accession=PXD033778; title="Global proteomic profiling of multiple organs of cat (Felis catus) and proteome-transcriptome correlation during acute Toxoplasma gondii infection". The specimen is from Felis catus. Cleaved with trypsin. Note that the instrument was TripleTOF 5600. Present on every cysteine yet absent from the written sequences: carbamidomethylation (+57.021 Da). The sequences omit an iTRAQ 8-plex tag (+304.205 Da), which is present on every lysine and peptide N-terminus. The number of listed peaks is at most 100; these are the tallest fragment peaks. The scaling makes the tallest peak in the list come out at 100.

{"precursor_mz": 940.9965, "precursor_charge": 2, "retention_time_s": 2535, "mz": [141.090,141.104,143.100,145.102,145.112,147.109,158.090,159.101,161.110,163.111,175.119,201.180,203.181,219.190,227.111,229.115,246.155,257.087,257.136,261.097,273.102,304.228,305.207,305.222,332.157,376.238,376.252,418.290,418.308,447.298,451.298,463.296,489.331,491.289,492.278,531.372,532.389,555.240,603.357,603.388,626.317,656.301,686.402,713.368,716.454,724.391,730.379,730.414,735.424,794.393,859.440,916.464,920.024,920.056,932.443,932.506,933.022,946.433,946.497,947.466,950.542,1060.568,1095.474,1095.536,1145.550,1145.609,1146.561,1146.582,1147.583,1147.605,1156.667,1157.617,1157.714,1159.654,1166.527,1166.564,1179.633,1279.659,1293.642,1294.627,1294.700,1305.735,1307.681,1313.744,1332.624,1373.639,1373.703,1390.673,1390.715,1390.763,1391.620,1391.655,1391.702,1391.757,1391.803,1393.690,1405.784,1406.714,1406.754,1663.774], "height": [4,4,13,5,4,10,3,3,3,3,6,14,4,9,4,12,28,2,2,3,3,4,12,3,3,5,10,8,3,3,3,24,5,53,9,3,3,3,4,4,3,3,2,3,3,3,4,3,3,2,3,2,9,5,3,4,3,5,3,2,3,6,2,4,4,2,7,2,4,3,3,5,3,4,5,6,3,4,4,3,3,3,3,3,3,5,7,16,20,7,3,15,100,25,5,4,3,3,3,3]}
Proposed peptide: WPFSLSEQQLDAR 99%
Mods: only the fixed ones; Formula: C78[13C]7H129N22[15N]O25; Error: +2.6 ppm; Bonds covered: 8 of 12; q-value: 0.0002; Source protein: Sorting nexin 27 (SNX27, A0ABI7Z9V8); Organism: Felis catus; Measured neutral mass: 1879.978 Da
Identified fragments:
b1 491.289
y2 246.155
a1 463.296
y12 1390.715
y1 175.119
y11 1293.642
y6 730.379
b8 1279.659
y6-NH3 713.368
y7 859.440
y1-NH3 158.090
b3 735.424
y10 1146.582